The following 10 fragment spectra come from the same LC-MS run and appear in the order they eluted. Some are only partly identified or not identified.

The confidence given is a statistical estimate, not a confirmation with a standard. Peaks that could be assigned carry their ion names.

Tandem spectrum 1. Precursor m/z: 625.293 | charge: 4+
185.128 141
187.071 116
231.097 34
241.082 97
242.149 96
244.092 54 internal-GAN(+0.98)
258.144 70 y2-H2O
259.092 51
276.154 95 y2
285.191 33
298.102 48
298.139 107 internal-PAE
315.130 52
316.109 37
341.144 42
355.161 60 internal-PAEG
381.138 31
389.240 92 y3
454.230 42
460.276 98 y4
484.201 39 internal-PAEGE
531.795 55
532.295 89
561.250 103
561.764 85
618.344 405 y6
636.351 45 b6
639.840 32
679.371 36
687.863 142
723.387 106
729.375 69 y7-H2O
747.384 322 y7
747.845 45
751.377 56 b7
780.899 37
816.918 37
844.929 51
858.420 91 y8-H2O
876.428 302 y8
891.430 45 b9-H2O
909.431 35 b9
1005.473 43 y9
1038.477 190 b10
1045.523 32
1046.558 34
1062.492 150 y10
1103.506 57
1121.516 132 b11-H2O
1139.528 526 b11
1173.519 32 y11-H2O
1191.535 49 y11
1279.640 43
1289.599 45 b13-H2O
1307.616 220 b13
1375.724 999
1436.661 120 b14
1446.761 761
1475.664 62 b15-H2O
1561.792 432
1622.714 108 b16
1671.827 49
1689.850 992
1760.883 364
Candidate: LKEHGAN(+0.98)GTETPAEGEEEGTALEK
Confidence: 95%
Modifications: deamidation on N7 | Measured neutral mass: 2497.143 Da | Residues whose order the peaks leave open: L1-A6, G8-T9, P12-A13, G19-T20, E23-K24

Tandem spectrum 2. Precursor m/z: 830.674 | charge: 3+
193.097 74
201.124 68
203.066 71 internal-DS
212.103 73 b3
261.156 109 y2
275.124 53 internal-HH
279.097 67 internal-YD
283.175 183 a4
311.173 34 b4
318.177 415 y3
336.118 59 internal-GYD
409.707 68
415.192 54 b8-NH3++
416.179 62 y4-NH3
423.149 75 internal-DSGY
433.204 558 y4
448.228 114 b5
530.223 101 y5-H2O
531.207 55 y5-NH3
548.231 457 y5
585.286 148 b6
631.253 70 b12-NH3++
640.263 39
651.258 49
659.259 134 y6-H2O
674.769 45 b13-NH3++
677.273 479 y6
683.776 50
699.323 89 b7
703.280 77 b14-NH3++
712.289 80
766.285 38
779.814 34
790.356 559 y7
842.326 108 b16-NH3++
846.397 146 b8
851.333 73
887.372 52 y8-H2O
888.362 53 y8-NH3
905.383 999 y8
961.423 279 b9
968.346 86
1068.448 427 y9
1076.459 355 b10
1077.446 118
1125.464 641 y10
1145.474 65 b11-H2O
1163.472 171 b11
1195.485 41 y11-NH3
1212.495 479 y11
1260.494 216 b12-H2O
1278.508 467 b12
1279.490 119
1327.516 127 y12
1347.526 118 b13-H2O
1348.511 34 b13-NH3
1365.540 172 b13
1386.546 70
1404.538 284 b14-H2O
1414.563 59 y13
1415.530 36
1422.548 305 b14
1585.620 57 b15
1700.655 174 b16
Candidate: GPGVHHNFDDSDSGYDLEDN(+0.98)GNK
Confidence: 99%
Modifications: deamidation on N20 | Measured neutral mass: 2489.000 Da | Residues whose order the peaks leave open: G1-G3, N22-K23

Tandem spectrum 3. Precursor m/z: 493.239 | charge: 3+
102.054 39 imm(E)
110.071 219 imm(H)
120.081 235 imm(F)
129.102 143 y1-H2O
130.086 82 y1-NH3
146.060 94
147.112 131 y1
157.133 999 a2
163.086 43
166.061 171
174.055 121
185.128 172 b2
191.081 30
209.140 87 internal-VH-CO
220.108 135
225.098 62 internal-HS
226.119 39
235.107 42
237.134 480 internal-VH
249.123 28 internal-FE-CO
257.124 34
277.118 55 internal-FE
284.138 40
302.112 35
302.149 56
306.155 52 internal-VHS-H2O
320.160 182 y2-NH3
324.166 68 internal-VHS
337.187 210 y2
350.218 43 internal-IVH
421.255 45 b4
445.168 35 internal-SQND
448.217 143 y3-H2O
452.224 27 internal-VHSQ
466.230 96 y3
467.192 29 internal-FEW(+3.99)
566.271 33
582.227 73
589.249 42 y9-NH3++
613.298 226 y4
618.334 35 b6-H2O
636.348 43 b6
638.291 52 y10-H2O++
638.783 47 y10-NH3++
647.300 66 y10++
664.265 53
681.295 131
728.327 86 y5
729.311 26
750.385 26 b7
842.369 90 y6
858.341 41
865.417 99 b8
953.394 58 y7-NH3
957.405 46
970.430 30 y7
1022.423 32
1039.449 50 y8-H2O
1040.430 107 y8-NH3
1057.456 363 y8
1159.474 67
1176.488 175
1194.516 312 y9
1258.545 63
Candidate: AIVHSQNDFEW(+3.99)K
Confidence: 90%
Modifications: oxidation to kynurenine on W11 | Measured neutral mass: 1476.695 Da | Residues whose order the peaks leave open: A1-I2

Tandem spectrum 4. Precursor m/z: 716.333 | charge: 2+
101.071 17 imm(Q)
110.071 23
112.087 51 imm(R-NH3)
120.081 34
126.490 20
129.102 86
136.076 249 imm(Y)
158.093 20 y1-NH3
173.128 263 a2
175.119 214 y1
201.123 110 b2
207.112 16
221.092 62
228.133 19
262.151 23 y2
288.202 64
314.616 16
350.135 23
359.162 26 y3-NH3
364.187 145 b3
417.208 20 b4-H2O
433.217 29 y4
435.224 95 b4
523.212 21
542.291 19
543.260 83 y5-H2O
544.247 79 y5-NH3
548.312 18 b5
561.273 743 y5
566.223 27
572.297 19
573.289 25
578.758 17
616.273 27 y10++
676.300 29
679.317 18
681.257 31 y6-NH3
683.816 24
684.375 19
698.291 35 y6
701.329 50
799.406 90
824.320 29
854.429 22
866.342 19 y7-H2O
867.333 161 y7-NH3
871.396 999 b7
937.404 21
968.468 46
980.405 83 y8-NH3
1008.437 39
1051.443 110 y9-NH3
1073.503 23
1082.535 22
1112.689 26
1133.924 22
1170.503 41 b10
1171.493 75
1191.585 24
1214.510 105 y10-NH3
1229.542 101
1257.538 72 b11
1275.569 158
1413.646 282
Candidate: SIYAIWDQGNSR with a sodium ion in place of a proton (+21.982 Da) (unlocalised)
Confidence: 90%
Measured neutral mass: 1430.651 Da

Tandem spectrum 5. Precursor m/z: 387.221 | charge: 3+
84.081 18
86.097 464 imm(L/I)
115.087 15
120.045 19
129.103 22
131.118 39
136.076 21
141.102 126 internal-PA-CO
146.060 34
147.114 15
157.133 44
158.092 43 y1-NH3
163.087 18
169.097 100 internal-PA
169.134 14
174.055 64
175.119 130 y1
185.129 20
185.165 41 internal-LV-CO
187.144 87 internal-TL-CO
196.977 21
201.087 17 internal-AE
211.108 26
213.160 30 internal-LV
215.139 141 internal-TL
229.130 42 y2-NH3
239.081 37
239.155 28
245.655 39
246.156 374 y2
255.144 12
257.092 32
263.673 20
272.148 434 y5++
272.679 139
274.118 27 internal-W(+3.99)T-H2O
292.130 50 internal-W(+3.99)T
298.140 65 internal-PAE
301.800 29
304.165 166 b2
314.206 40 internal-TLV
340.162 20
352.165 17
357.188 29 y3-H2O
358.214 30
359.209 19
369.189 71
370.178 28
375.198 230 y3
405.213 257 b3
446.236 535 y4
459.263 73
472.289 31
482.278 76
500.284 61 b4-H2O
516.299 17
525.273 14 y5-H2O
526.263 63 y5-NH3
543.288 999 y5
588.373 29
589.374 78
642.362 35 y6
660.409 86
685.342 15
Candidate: LW(+3.99)TLVPAEAR
Confidence: 90%
Modifications: oxidation to kynurenine on W2 | Measured neutral mass: 1158.641 Da | Residues whose order the peaks leave open: L1-W2

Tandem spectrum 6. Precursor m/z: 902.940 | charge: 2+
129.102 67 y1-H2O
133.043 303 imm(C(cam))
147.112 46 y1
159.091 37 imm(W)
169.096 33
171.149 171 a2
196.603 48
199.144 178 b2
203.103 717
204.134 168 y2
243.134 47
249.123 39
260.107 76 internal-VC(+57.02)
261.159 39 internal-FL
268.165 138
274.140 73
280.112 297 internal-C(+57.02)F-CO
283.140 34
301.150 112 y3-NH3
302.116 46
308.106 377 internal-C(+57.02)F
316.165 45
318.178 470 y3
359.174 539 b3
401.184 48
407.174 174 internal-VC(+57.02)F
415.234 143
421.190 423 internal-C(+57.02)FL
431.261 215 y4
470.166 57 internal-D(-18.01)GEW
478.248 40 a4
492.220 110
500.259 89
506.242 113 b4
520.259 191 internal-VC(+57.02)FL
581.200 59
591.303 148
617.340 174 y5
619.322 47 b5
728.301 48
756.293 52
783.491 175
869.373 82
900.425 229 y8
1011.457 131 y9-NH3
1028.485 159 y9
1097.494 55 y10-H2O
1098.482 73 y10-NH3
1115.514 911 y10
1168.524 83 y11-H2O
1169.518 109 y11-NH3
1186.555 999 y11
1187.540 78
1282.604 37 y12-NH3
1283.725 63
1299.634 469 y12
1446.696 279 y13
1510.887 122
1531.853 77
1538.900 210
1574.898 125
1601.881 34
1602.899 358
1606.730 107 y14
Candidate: VVC(+57.02)FLASQD(-18.01)GEWINGK
Confidence: 80%
Could also be: VVC(+57.02)FLASQDGE(-18.01)WINGK 10%
The site of the modification is ambiguous.
Measured neutral mass: 1803.865 Da

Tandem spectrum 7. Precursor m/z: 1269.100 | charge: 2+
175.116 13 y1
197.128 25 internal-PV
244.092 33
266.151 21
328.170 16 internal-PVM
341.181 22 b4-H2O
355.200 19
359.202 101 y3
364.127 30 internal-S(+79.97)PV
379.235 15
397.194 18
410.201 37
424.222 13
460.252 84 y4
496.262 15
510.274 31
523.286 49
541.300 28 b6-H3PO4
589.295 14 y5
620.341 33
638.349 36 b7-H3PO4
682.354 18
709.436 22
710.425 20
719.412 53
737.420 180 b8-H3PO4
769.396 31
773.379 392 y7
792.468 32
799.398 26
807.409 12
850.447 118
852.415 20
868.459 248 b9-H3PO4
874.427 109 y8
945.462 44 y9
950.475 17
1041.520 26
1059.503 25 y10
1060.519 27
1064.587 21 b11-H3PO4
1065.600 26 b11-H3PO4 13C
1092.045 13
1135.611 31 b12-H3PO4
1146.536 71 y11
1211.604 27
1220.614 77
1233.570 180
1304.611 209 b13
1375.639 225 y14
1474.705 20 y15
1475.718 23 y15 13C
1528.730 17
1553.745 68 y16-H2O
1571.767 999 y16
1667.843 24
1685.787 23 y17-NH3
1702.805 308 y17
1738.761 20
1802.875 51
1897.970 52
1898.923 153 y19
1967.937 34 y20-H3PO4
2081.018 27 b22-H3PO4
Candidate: VSATLS(+79.97)PVMPVAASSNATPSETPSR
Confidence: 90%
Could also be: VSAT(+79.97)LSPVMPVAASSNATPSETPSR 5%
The site of the modification is ambiguous.
Modifications: phosphorylation on S6 | Measured neutral mass: 2536.185 Da | Residues whose order the peaks leave open: V1-S6, P7-V8, P19-S20, P23-S24

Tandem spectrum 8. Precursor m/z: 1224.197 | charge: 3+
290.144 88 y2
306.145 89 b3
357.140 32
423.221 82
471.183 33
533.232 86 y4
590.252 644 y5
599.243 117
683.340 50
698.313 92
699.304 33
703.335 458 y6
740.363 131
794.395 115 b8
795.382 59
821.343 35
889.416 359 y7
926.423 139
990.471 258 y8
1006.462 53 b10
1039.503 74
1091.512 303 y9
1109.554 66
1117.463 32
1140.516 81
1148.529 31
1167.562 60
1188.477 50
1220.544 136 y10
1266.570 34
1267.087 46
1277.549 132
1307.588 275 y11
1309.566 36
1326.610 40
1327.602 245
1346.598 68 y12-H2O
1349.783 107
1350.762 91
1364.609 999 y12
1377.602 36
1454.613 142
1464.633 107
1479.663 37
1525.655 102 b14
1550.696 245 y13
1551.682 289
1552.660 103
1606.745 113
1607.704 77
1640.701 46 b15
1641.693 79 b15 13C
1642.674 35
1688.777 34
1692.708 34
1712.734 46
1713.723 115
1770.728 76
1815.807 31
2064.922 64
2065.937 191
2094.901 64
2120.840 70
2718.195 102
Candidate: TFGFAGGRPDTW(+31.99)EADESTYWGSETTWLGNEDR
Confidence: 85%
Modifications: dioxidation on W12 | Measured neutral mass: 3669.569 Da | Residues whose order the peaks leave open: T1-G3, F4-R8, P9-D10, T11-A14, E16-Y19, N29-E30, D31-R32

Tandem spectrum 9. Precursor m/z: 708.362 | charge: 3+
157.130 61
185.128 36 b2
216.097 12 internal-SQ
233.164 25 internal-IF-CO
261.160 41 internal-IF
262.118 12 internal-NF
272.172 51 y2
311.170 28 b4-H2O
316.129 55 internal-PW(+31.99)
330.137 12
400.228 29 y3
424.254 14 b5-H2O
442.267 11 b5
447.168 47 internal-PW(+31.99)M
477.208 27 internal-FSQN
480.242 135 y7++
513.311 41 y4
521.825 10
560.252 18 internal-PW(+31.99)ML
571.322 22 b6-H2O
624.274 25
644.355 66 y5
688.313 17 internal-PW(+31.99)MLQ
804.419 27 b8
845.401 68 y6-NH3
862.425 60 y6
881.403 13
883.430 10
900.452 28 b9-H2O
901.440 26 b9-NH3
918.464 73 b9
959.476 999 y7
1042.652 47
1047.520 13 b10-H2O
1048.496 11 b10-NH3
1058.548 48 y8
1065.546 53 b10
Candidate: ALGSIFSQNFVPW(+31.99)MLQPR
Confidence: 85%
Modifications: dioxidation on W13 | Measured neutral mass: 2122.064 Da | Residues whose order the peaks leave open: A1-L2, G3-I5, F6-Q8, P17-R18

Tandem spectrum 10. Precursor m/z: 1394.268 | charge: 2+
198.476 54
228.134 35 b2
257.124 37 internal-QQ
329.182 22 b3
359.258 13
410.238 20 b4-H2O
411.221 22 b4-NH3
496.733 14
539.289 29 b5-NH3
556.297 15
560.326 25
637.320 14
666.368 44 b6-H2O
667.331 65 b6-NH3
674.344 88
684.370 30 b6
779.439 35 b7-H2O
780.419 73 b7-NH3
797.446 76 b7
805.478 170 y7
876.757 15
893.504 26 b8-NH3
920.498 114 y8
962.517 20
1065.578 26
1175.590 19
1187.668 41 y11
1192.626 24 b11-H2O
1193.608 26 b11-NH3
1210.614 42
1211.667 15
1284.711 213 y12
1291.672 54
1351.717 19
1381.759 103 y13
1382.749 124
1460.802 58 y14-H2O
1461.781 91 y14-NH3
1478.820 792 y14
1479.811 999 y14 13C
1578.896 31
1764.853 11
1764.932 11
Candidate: QVTVQQILNGEVPPPPAVN(+0.98)GLFEVLK
Confidence: 90%
Modifications: deamidation on N19 | Measured neutral mass: 2786.521 Da | Residues whose order the peaks leave open: Q1-V2, V4-Q6, L8-V12, P16-V18, G20-K26

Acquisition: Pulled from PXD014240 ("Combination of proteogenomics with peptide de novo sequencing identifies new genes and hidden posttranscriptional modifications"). The biological source of the sample is Sordaria macrospora. Sample conditions: strain: R19027 (wild type); genotype: wild type; genome: PRJNA391581; material: mycelium; time: 7 days; medium: BMM liquid medium; method: trypsin digestion, pH 8. Proteolytic enzyme: trypsin.